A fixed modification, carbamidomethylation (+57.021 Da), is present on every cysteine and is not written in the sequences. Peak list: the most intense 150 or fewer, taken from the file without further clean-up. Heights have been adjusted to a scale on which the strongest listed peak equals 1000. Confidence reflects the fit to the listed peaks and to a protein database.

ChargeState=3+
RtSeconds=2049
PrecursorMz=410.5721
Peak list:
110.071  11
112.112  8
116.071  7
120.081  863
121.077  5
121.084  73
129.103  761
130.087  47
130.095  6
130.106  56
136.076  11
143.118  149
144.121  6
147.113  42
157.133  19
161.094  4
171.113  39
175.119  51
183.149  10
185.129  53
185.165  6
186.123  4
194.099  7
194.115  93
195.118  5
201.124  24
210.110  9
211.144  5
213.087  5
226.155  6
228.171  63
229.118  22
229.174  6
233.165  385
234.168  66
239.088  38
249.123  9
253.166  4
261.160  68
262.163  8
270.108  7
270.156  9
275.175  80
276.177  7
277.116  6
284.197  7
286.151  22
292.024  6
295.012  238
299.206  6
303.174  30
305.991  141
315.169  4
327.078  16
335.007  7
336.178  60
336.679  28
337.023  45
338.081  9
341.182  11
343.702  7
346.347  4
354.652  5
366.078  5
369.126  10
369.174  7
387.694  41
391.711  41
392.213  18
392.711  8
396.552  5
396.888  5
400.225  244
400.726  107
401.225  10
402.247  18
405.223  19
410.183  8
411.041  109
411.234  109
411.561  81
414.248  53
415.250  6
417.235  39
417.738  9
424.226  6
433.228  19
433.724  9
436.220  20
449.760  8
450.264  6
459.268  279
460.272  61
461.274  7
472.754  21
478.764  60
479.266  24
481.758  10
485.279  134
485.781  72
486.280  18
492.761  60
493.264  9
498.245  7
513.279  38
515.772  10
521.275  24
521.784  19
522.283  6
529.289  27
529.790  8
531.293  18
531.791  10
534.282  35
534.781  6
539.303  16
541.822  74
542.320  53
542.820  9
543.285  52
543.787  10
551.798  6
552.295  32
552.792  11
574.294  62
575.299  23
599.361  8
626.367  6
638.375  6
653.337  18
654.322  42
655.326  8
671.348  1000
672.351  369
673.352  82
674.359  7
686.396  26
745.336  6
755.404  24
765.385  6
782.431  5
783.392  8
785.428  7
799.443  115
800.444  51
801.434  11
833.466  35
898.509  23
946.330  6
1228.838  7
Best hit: FLAVKPDGVQR
Reliability: 99%
PTMs: none
Calculated monoisotopic mass: 1228.6928 Da
Mass error: +1.4 ppm
Cleavages seen: 10 of 10
Protein match: Nucleoside diphosphate kinase 3 (NME3, Q13232)
Location: 25-35
Species: Homo sapiens
Measured neutral mass: 1228.694 Da
Peak assignments:
m/z 671.348: y6
m/z 120.081: immonium F
m/z 233.165: a2
m/z 672.351: y6 isotope
m/z 459.268: y4
m/z 400.225: y7^2+
m/z 143.118: internal AV-28
m/z 485.279: y9^2+
m/z 799.443: y7
m/z 400.726: y7^2+ isotope
m/z 673.352: y6 2nd isotope
m/z 541.822: y10^2+
m/z 121.084: immonium F isotope
m/z 485.781: y9^2+ isotope
m/z 261.160: b2
m/z 234.168: a2 isotope
m/z 228.171: internal VK
m/z 574.294: y5
m/z 460.272: y4 isotope
m/z 336.178: y6^2+
m/z 542.320: y10^2+ isotope
m/z 185.129: internal LA
m/z 800.444: y7 isotope
m/z 175.119: y1
m/z 654.322: y6-17
m/z 391.711: y7-17^2+
m/z 171.113: internal AV
m/z 303.174: y2
m/z 336.679: y6^2+ isotope
m/z 898.509: y8
m/z 575.299: y5 isotope
m/z 286.151: y2-17
m/z 157.133: internal LA-28
m/z 392.213: y7-17^2+ isotope
m/z 653.337: y6-18
m/z 486.280: y9^2+ 2nd isotope
m/z 402.247: y3
m/z 341.182: internal KPD
m/z 401.225: y7^2+ 2nd isotope
m/z 542.820: y10^2+ 2nd isotope
m/z 449.760: y8^2+
m/z 655.326: y6-17 isotope
m/z 262.163: b2 isotope
m/z 392.711: y7-17^2+ 2nd isotope
m/z 674.359: y6 3rd isotope
m/z 369.174: internal PDGV
m/z 284.197: internal LAV
m/z 270.108: internal PDG
m/z 461.274: y4 2nd isotope
m/z 226.155: internal KP
m/z 450.264: y8^2+ isotope
m/z 229.174: internal VK isotope
m/z 299.206: internal AVK
m/z 144.121: internal AV-28 isotope
m/z 213.087: internal PD

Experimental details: The sample was prepared from Homo sapiens. Dissociation method: HCD.